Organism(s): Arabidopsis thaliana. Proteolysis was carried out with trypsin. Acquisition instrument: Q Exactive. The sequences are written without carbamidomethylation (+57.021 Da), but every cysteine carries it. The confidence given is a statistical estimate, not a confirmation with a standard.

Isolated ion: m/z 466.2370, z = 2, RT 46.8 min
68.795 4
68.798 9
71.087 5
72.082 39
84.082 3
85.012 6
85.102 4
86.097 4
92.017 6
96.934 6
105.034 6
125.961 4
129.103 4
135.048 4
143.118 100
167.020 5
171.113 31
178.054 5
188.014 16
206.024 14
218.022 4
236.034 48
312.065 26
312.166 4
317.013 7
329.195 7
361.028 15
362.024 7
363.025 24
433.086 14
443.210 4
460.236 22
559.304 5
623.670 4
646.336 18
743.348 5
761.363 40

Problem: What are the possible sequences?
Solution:
1. AVDSVMGPR	99%

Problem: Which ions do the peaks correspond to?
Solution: a2 = 143.118, y7 = 761.363, V immonium = 72.082, b2 = 171.113, y4 = 460.236, y6 = 646.336, y3 = 329.195, y7-H2O = 743.348, y5 = 559.304, y3-NH3 = 312.166, y4-NH3 = 443.210

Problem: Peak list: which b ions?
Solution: b2.

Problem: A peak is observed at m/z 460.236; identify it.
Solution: m/z 460.236 represents y4, namely the last 4 residues (MGPR), charge 1+.